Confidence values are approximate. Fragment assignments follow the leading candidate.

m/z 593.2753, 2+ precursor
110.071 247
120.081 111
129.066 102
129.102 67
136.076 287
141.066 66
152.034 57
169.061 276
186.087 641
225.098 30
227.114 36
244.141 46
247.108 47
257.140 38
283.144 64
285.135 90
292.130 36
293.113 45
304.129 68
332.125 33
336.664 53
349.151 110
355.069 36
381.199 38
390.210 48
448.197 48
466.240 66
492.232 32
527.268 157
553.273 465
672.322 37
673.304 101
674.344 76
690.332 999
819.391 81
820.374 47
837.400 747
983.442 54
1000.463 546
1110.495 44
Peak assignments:
mz,ion
690.33,y5
837.40,y6
186.09,b2
1000.46,y7
553.27,y4
136.08,immonium Y
169.06,b2-17
110.07,immonium H
120.08,immonium F
349.15,b3
673.30,y5-17
285.14,internal FH
819.39,y6-18
466.24,y3
983.44,y7-17
336.66,y5-18^2
448.20,internal YFH
820.37,y6-17
244.14,internal SR
293.11,y2-17
257.14,internal FH-28
381.20,internal HSR
672.32,y5-18
292.13,y2-18
332.13,b3-17
225.10,internal HS
Interpretation: GQYFHSRQY, 0.99
PTMs: none; Elemental formula: C54H72N16O15; Theoretical neutral mass: 1184.5363 Da; Precursor error: -0.2 ppm; Backbone bonds with an ion: 5 of 8; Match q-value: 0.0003; Observed mass: 1184.536 Da; Stretches of unproven order: G1-Q2, R7-Y9

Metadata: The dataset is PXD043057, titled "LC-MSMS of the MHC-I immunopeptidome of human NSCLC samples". Species: Homo sapiens. Recorded for this sample: material: lung tumor tissue; clinical group: non-small cell lung carcinoma; extract: MHC class I immunoprecipitation (W6/32), eluted peptides. No digest: the peptides were measured without adding a protease. The measurements were made on orbitrap.